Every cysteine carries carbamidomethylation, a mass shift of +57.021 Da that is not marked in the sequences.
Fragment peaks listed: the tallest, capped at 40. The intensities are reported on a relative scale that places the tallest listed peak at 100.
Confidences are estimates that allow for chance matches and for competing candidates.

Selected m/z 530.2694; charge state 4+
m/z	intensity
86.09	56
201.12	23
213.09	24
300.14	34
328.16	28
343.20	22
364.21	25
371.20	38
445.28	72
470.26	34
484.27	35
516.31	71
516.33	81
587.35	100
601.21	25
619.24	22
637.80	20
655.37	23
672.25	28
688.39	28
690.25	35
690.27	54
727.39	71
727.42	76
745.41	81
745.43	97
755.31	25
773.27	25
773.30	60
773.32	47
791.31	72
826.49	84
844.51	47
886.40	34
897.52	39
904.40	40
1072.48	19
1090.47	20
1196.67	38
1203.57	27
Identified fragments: 445.28 = y4, 516.31 = y5, 587.35 = y6, 688.39 = y7, 745.41 = y8, 690.25 = b7, 791.31 = b8, 904.40 = b9, 1090.47 = b11, 727.42 = y8-H2O, 364.21 = y8-H2O^2+, 826.49 = y9-H2O, 897.52 = y10-H2O, 1196.67 = y13-H2O, 655.37 = y14-H2O^2+, 601.21 = b6-H2O, 672.25 = b7-H2O, 773.30 = b8-H2O, 328.16 = int AAGQ, 86.09 = L/I immonium
First choice: SGETEDATIADLAVGTAAGQIK
Confidence in the match: 0.90
Modified residues: none
Calculated mass: 2117.0488 Da
Share of listed intensity explained: 56%
Backbone bonds with an ion: 9 of 21
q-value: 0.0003
Protein match: Enolase (eno, P0A6Q1)
Organism: Escherichia coli
Order not fixed by the main ion series: S1-A7, A10-D11, L12-V14, G19-K22

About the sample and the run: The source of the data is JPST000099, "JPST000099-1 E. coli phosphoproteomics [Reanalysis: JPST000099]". Organism: Escherichia coli. The sample: extract: phosphopeptide enrichment. enzyme=trypsin. Analysis was carried out on TripleTOF 5600.